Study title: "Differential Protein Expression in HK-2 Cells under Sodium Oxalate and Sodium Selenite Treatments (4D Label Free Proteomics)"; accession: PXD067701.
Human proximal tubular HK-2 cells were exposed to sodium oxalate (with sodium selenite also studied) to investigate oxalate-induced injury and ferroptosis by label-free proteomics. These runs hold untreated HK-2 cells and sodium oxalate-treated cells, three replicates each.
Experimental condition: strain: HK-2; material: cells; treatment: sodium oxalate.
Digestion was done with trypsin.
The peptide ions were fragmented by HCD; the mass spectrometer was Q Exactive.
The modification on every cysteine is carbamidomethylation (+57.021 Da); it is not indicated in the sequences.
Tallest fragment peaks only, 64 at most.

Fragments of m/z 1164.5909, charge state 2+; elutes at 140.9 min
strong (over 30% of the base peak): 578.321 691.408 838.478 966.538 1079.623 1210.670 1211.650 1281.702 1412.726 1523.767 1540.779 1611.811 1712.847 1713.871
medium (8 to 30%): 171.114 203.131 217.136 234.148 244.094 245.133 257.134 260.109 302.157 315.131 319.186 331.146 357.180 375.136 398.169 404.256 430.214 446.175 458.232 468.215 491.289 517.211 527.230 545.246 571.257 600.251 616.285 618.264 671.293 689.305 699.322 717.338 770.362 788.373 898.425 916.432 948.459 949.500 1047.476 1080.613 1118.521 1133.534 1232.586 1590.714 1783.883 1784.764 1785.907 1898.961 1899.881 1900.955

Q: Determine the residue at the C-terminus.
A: K, that is, lysine.

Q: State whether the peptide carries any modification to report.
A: No modification to report.

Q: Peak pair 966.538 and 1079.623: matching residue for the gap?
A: The gap comes to 113.085. The residue that fits is leucine or isoleucine (L/I), residue mass 113.084.

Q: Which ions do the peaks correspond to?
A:
234.148 → y_2 +SK
404.256 → y_4 +GL
491.289 → y_5 +S
578.321 → y_6 +S
691.408 → y_7 +I
838.478 → y_8 +F
966.538 → y_9 +Q
1079.623 → y_10 +L
1210.670 → y_11 +M
1281.702 → y_12 +A
1898.961 → y_18
171.114 → b_2 +VA
302.157 → b_3 +M
430.214 → b_4 +Q
545.246 → b_5 +D
616.285 → b_6 +A
717.338 → b_7 +T
788.373 → b_8 +A
916.432 → b_9 +Q
1047.476 → b_10 +M
1118.521 → b_11 +A
1523.767 → y_14-NH3
527.230 → b_5-H2O
699.322 → b_7-H2O
770.362 → b_8-H2O
898.425 → b_9-H2O
244.094 → int QD
245.133 → int ML
260.109 → int MQ
315.131 → int QDA
331.146 → int AMQ
375.136 → int MQD
446.175 → int AMQD

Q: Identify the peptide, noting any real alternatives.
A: VAMQDATAQMAMLQFISSGLSK
Confidence: 0.99
Alternatives: none in contention

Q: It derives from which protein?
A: Aconitate hydratase, mitochondrial (ACO2, Q99798), residues 96 to 117.